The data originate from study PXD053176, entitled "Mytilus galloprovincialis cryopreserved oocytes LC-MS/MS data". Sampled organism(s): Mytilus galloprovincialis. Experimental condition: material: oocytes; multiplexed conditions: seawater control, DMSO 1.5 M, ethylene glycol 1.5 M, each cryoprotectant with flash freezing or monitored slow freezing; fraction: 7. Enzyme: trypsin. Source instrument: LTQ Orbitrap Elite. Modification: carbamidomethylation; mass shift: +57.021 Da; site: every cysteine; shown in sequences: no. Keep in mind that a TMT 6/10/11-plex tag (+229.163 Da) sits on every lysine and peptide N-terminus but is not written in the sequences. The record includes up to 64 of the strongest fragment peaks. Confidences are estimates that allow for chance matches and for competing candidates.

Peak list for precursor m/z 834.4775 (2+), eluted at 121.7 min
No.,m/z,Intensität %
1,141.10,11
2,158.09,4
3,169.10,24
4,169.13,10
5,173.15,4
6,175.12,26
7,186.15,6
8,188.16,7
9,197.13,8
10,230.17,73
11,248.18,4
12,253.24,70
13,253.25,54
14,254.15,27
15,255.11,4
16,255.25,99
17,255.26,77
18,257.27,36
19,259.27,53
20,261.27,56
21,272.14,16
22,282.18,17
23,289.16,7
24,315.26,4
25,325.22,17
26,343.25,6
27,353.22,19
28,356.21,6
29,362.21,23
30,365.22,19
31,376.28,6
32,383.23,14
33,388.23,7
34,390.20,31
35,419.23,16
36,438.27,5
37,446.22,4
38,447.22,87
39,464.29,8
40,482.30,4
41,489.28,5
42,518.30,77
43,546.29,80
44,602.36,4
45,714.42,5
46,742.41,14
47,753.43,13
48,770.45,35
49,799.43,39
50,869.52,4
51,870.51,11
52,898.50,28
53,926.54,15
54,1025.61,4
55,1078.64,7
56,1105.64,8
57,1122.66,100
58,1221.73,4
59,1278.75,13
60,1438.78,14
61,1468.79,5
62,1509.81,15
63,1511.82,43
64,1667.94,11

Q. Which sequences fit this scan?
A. CGVPVGVPALTVNR, near certain

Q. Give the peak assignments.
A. 141.10: int(PA-CO), 158.09: y_1-NH3, 169.10: int(PA), 169.13: int(VP-CO), 175.12: y_1, 197.13: int(VP), 230.17: tag ion, 254.15: int(GVP), 272.14: y_2-NH3, 282.18: int(PAL), 289.16: y_2, 353.22: int(GVPV), 362.21: a_1, 383.23: int(PALT), 388.23: y_3, 390.20: b_1, 419.23: a_2, 447.22: b_2, 482.30: int(PALTV), 489.28: y_4, 518.30: a_3, 546.29: b_3, 602.36: y_5, 714.42: a_5, 742.41: b_5, 753.43: y_7-NH3, 770.45: y_7, 799.43: b_6, 869.52: y_8, 870.51: a_7, 898.50: b_7, 926.54: y_9, 1025.61: y_10, 1105.64: y_11-NH3, 1122.66: y_11, 1221.73: y_12, 1278.75: y_13, 1667.94: precursor